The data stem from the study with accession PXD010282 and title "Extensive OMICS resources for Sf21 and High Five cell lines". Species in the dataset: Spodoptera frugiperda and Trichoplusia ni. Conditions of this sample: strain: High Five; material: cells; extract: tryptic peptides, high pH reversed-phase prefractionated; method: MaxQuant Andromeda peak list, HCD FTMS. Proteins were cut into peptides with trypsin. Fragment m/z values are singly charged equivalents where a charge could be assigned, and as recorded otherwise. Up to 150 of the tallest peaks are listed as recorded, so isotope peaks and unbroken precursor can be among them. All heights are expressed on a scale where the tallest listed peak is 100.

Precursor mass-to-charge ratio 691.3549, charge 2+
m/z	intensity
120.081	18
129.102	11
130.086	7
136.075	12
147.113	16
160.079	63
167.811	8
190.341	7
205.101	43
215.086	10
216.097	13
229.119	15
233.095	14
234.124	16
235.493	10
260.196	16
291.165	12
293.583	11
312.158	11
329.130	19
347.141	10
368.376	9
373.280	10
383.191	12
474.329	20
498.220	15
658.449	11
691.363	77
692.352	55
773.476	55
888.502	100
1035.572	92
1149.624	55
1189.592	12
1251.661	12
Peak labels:
y1+ +K 147.11
y2+ +I 260.20
y3+ +I 373.28
y4+ +T 474.33
y6+ +AL 658.45
y7+ +D 773.48
y8+ +D 888.50
y9+ +F 1035.57
y10+ +N 1149.62
b2+ +MT 233.10
b3+ +N 347.14
y1-H2O+ 129.10
y1-NH3+ 130.09
b2-H2O+ 215.09
b3-H2O+ 329.13
a2+ 205.10
internal TN 216.10
imm(F) 120.08
Peptide candidates:
1) MTNFDDALTIIK - 99%
Mods: none
Mass error: -0.5 ppm
Explained intensity: 59%
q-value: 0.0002
Protein's organism: Trichoplusia ni